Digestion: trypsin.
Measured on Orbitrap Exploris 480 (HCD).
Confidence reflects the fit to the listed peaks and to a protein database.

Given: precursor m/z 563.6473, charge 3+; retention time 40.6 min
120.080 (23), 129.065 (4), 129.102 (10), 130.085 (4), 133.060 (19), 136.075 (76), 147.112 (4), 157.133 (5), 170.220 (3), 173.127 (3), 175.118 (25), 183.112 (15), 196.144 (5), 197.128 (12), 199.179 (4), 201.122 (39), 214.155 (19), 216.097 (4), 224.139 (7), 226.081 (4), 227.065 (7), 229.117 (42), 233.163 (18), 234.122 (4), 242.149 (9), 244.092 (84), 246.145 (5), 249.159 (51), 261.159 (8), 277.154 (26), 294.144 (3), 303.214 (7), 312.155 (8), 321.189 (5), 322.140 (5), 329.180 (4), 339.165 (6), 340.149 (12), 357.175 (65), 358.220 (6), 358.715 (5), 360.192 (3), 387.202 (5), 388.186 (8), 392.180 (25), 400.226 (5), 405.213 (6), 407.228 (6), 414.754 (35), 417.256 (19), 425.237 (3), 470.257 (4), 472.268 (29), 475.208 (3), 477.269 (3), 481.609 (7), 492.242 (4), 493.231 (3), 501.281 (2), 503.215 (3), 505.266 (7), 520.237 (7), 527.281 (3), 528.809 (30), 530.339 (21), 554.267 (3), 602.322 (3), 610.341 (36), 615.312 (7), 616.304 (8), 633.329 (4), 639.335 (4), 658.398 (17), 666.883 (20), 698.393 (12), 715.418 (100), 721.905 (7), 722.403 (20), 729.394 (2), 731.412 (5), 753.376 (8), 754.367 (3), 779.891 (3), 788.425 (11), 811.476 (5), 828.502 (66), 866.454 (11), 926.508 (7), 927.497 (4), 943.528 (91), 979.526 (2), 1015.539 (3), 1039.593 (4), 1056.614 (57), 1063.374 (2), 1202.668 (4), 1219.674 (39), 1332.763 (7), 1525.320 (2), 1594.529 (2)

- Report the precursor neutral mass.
  1687.920 Da, i.e. (m/z − 1.00728) × 3.

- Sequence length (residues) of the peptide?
  The peptide has 14 residues.

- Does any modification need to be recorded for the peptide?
  Modifications to report: none.

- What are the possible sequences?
  * IDQLYLDLGQINKR (0.99)

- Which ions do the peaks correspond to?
  y6: 715.418
y8: 943.528
int DQ: 244.092
imm Y: 136.075
y7: 828.502
b3: 357.175
y9: 1056.614
int LY-CO: 249.159
b2: 229.117
a2: 201.122
y10: 1219.674
y10++: 610.341
y7++: 414.754
y9++: 528.809
y8++: 472.268
int LY: 277.154
y1: 175.118
int YLD: 392.180
y4: 530.339
y11++: 666.883
y12-NH3++: 722.403
y3: 417.256
int QL-CO: 214.155
y5: 658.398
b3-NH3: 340.149
y6-NH3: 698.393
y13++: 788.425
int QL: 242.149
y8-NH3: 926.508
y12-H2O++: 721.905
b5-H2O: 615.312
int LYLD: 505.266
int DQLY: 520.237
y2: 303.214
y11: 1332.763
int QLY: 405.213
b3-H2O: 339.165
y7-NH3: 811.476
y3-NH3: 400.226
y5-NH3++: 321.189
b4: 470.257
y9-NH3: 1039.593
int DQ-CO: 216.097
a3: 329.180

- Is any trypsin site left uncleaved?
  The number of missed sites is 1: after K13.

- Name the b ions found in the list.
  b2, b3 and b4.